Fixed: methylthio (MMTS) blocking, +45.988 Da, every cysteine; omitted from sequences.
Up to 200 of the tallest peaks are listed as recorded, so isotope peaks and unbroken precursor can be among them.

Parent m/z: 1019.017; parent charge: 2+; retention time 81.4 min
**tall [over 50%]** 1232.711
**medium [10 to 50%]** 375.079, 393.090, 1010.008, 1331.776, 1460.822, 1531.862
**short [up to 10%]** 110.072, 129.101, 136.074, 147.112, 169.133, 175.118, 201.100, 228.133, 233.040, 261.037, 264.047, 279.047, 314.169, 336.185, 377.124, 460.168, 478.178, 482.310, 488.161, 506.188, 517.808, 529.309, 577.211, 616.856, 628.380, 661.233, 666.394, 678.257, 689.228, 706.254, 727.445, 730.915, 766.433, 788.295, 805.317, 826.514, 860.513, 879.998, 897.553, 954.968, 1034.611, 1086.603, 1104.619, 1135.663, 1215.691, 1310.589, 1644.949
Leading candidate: ECNLAEVPTHAVVVRPEK
How sure: 0.99
Molecular formula: C87H145N25O27S2
Monoisotopic mass: 2036.0183 Da
Matched intensity: 87%
Bond coverage: 14 of 17
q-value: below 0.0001
Neutral mass: 2036.019 Da
Stretches of unproven order: E1-C2, R15-E17
Peak assignments:
mz,ion
1232.711,y11
393.090,b3
1331.776,y12
1460.822,y13
1531.862,y14
375.079,b3-H2O
1010.008,prec-H2O^2+
616.856,y11^2+
706.254,b6
897.553,y8
577.211,b5
689.228,b6-NH3
666.394,y12^2+
488.161,b4-H2O
727.445,y6
826.514,y7
1034.611,y9
766.433,y14^2+
529.309,y4
1215.691,y11-NH3
1135.663,y10
788.295,b7-NH3
279.047,b2
628.380,y5
805.317,b7
678.257,a6
228.133,internal NL
730.915,y13^2+
517.808,y9^2+
879.998,y16^2+
1310.589,b12
110.072,imm. H
261.037,b2-H2O
1644.949,y15
314.169,internal LAE
264.047,internal CN
129.101,y1-H2O
147.112,y1

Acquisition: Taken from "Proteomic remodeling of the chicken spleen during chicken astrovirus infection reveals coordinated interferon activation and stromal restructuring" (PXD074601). Biological source: Gallus gallus. Sample details: strain: specific-pathogen-free White Leghorn; material: spleen; time: 4 days post-infection. The protein sample was treated with trypsin for digestion. Instrument used: Q Exactive.